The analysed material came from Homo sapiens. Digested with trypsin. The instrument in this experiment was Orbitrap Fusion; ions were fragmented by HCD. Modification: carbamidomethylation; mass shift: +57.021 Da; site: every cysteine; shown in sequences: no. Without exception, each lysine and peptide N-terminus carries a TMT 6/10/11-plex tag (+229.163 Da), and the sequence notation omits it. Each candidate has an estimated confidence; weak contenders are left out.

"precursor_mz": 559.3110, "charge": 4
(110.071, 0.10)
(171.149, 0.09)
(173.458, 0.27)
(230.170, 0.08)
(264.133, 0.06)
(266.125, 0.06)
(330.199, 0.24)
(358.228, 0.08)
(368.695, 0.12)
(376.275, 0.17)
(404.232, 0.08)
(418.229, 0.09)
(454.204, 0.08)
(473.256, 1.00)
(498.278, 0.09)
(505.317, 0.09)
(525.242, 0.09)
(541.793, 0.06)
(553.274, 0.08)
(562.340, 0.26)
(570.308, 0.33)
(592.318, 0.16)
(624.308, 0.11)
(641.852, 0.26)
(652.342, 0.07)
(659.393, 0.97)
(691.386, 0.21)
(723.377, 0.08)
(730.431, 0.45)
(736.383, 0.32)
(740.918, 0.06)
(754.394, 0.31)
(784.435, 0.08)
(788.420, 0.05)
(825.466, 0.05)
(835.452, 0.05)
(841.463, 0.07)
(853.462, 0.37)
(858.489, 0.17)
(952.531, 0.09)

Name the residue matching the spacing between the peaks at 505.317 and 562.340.
A difference of 57.023 is observed; it matches glycine (G), residue mass 57.021.

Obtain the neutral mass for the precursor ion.
2233.215 Da, found by subtracting 1.00728 from the m/z and multiplying the difference by 4.

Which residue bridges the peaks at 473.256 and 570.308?
The spacing comes out at 97.052. That corresponds to proline (P), residue mass 97.053.

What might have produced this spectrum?
QDPPSVVVTSHQAPGEK (confidence 99%)

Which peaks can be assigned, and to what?
473.256	b2
659.393	y4
730.431	y5
853.462	b6
570.308	b3
736.383	b5-H2O
754.394	b5
641.852	y10²⁺
562.340	y3
330.199	y4²⁺
691.386	y11²⁺
858.489	y6
376.275	y1
592.318	y9²⁺
110.071	Imm-H
952.531	b7
498.278	y7²⁺
505.317	y2
454.204	int. TSHQ
358.228	b1
230.170	tag ion
784.435	y13²⁺
841.463	y6-NH3
266.125	int. HQ
740.918	y12²⁺
541.793	y8²⁺
825.466	a6
788.420	b13²⁺
835.452	b6-H2O

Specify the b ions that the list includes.
b1, b2, b3, b5, b6, b7 and b13.

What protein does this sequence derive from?
Zinc-alpha-2-glycoprotein (AZGP1, P25311), residues 204 to 220.

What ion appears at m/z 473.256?
The signal at m/z 473.256 corresponds to b2, namely the first 2 residues (QD), charge 1+.

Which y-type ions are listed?
y1, y2, y3, y4, y5, y6, y7, y8, y9, y10, y11, y12 and y13.